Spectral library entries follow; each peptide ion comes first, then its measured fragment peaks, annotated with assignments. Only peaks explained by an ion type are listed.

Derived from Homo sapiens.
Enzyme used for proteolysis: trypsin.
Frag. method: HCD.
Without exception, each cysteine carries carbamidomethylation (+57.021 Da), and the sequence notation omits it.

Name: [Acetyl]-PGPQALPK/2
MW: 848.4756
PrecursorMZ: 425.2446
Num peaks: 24
101.0705 85 immonium Q
112.0754 999 a1
129.1022 425 y1-H2O
130.0863 306 y1-NH3
147.1125 479 y1
169.0974 126 a2
179.0814 308 b2-H2O
197.0918 227 b2
211.1445 59 LP internal
226.1552 127 y2-H2O
244.1652 895 y2
283.1422 57 GPQ internal
297.1560 130 PQA internal
327.2054 80 y6 2+
354.1783 174 GPQA internal
357.2539 65 y3
404.1962 135 b4-H2O
410.2429 187 PQAL internal
416.2353 109 prec-H2O 2+
422.2030 158 b4
475.2303 189 b5-H2O
493.2406 358 b5
653.3979 520 y6
710.4176 456 y7
Reliability: secure, 99%

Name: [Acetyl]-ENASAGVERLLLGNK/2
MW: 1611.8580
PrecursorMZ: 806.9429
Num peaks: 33
129.1017 335 y1-H2O
130.0859 87 y1-NH3
144.0653 186 a1
147.1128 281 y1
244.1286 109 y2-NH3
258.1081 77 a2
261.1549 242 y2
268.0933 233 b2-H2O
286.1035 487 b2
318.1763 617 y3
339.1302 166 b3-H2O
357.1400 474 b3
426.1628 170 b4-H2O
431.2596 280 y4
444.1749 121 b4
497.2042 74 b5-H2O
535.2697 64 b10 2+
544.3533 95 y5
572.2353 76 b6
628.8747 143 y12 2+
664.3953 72 y13 2+
664.8969 114 y13 2+ iso1
721.4183 122 y14 2+
797.9279 634 prec-H2O 2+
798.4292 999 prec-NH3 2+
1069.5464 73 b10
1098.6598 514 y10
1169.6962 361 y11
1182.6168 263 b11
1256.7327 399 y12
1295.6925 334 b12
1327.7833 189 y13
1352.7249 191 b13
Reliability: probable, 90%

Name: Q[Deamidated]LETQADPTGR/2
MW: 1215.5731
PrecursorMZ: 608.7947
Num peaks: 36
175.1187 30 y1
185.0920 38 DP-CO internal
212.1025 13 TQ-H2O internal
213.0871 91 DP internal
215.1392 344 a2
225.1235 153 b2-H2O
230.1139 100 TQ internal
231.0975 38 ET internal
232.1408 44 y2
243.1341 131 b2
315.1286 15 QAD internal
333.1883 13 y3
341.1458 67 ETQ-H2O internal
354.1674 77 b3-H2O
359.1559 23 ETQ internal
363.6800 35 y7-H2O 2+
372.1770 48 b3
412.2295 12 y4-H2O
413.2149 35 y4-NH3
416.1777 26 TQAD internal
423.2071 13 y8 2+
430.2410 999 y4
455.2144 90 b4-H2O
472.2401 12 LETQ internal
473.2261 12 b4
545.2693 243 y5
583.2708 34 b5-H2O
599.7912 26 prec-H2O 2+
616.3051 440 y6
654.3096 29 b6-H2O
726.3528 12 y7-H2O
727.3358 60 y7-NH3
744.3631 233 y7
845.4115 409 y8
956.4364 51 y9-H2O
974.4536 223 y9
Reliability: secure, 99%